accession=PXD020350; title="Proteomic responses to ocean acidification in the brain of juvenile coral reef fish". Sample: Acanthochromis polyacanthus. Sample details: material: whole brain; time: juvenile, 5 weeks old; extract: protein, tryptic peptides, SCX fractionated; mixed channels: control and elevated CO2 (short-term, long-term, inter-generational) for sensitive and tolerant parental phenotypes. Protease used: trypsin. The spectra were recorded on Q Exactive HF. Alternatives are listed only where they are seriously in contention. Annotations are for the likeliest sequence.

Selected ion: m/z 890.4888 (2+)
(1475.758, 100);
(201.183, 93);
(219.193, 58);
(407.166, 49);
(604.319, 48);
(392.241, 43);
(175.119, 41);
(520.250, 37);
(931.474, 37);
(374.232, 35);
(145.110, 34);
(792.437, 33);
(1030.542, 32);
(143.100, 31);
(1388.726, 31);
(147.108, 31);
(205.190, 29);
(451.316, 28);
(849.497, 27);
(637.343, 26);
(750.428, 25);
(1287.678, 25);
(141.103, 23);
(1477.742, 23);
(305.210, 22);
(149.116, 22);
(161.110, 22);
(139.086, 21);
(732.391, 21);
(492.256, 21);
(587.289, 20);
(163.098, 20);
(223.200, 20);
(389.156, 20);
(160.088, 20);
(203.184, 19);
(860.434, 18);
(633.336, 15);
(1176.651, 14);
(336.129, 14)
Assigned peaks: {"604.319": "y6", "392.241": "b1", "175.119": "y1", "931.474": "y9", "1030.542": "y10", "1388.726": "y14", "849.497": "b6", "637.343": "b4", "750.428": "b5", "1287.678": "y13", "305.210": "whole tag", "587.289": "y6-NH3", "860.434": "y8", "1176.651": "b9"}
Match: [iTRAQ8plex]-STGSIVAQQPFGGAR
Certainty: very high, 99%
Other contenders: none close
Molecular formula: C70[13C]7H126N23[15N]O24
Precursor mass error: +2.7 ppm
Backbone bonds with an ion: 8 of 14
Precursor neutral mass: 1778.963 Da